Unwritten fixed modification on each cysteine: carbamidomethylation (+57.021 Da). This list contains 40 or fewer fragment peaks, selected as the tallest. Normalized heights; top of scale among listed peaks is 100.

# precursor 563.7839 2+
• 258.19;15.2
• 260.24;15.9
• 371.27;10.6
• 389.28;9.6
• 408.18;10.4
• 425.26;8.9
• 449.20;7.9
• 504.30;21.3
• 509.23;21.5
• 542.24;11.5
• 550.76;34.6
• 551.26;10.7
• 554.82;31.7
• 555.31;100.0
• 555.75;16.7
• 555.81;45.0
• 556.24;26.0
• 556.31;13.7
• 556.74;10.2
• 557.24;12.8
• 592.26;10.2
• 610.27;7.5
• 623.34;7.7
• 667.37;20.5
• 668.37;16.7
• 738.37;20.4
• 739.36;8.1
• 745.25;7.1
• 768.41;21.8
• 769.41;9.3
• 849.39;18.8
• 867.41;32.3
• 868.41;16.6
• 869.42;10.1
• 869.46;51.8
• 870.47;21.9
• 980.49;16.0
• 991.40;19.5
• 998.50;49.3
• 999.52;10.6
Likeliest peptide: KETTYDEIK
Est. probability: 0.99
Formula: C49H79N11O19
Precursor error: -1.9 ppm
Measured neutral mass: 1125.553 Da
Cleavage: one end was not made by the enzyme
Fragment annotation: y2 at 260.24, y3 at 389.28, y4 at 504.30, y5 at 667.37, y6 at 768.41, y7 at 869.46, y8 at 998.50, b2 at 258.19, b5 at 623.34, b6 at 738.37, b7 at 867.41, b8 at 980.49, y3-H2O at 371.27, b7-H2O at 849.39, prec-H2O++ at 554.82, b6 13C at 739.36, y6 13C at 769.41, b7 13C at 868.41, y7 13C at 870.47, y8 13C at 999.52

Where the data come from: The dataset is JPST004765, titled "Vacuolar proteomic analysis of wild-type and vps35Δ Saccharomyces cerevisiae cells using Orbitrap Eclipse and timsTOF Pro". The sample analysed here came from Saccharomyces cerevisiae. The sample: strain: BY4741; material: isolated vacuoles; genotype: vps35 deletion; time: stationary phase. Proteins were digested with trypsin. Fragment tolerance: 0.5 m/z.